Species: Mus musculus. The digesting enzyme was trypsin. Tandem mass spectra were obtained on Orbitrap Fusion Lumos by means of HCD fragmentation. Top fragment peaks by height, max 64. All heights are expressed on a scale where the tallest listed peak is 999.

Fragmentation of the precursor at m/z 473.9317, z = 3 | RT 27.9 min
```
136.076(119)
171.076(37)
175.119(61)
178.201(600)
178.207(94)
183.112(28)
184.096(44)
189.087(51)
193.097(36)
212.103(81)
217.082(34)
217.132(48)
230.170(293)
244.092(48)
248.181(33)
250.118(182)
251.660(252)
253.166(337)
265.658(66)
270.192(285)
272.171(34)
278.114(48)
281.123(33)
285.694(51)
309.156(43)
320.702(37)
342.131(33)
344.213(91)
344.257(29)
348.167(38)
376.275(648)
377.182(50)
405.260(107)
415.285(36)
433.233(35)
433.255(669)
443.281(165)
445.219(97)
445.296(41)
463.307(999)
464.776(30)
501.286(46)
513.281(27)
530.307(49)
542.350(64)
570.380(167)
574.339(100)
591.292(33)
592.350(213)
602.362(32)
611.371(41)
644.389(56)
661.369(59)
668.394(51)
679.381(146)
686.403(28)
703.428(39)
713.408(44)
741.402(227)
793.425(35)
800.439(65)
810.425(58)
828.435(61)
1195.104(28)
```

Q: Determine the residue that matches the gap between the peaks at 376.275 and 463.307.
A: Difference 87.032, in line with serine (S) (residue mass 87.032).

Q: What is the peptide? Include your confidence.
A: LRYPPNSESK[+229.1629]
P(correct): 99%

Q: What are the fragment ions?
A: 376.275 (y1 +K[+229.1629]), 463.307 (y2 +S), 592.350 (y3 +E), 679.381 (y4 +S), 793.425 (y5 +N), 270.192 (b2 +LR), 433.255 (b3 +Y), 217.132 (b3(2+)), 530.307 (b4 +P), 265.658 (b4(2+)), 741.402 (b6 +PN), 828.435 (b7 +S), 445.296 (y2-18), 574.339 (y3-18), 661.369 (y4-18), 253.166 (b2-17), 513.281 (b4-17), 810.425 (b7-18), 405.260 (a3), 713.408 (a6), 800.439 (a7), 189.087 (internal SE-28), 212.103 (internal PN), 217.082 (internal SE), 309.156 (internal PPN), 136.076 (imm. Y), 230.170 (whole tag)

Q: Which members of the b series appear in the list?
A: b2, b3, b4, b6 and b7.

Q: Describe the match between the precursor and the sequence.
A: Error in ppm: +0.8 (calculated m/z 473.9313).